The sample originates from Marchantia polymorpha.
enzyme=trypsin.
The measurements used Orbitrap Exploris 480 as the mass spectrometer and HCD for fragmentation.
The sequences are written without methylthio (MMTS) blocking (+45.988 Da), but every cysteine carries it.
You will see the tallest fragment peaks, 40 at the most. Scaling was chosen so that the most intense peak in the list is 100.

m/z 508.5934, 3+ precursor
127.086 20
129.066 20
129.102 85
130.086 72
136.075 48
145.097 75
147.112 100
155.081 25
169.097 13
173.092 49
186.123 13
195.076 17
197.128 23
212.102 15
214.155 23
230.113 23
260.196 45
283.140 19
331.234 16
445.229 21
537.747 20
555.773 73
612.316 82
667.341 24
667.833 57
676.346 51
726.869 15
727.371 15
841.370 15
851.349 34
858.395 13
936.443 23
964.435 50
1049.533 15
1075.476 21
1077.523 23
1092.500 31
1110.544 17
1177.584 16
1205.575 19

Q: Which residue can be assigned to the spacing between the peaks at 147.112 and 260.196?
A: The gap equals 113.084 and corresponds to leucine or isoleucine (L/I), which has a residue mass of 113.084.

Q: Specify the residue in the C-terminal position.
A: That is lysine (K).

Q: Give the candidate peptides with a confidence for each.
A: ATQISERDEYALK (99%)

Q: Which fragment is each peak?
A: 129.10 y1-H2O+ | 130.09 y1-NH3+ | 136.08 immonium Y | 145.10 a2+ | 147.11 y1+ | 155.08 b2-H2O+ | 173.09 b2+ | 212.10 int TQ-H2O | 230.11 int TQ | 260.20 y2+ | 283.14 b3-H2O+ | 331.23 y3+ | 555.77 y9++ | 612.32 y10++ | 667.34 y11-H2O++ | 667.83 y11-NH3++ | 676.35 y11++ | 726.87 y12++ | 727.37 y12++ 13C | 1110.54 y9+

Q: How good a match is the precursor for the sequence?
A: We calculate m/z 508.5949, so the error is -2.9 ppm.

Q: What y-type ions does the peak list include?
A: y1, y2, y3, y9, y10, y11 and y12.

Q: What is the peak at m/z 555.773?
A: At m/z 555.773 the ion is y9++, which denotes the last 9 residues (SERDEYALK), charge 2+.

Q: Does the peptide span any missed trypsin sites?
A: 1 skipped, after R7.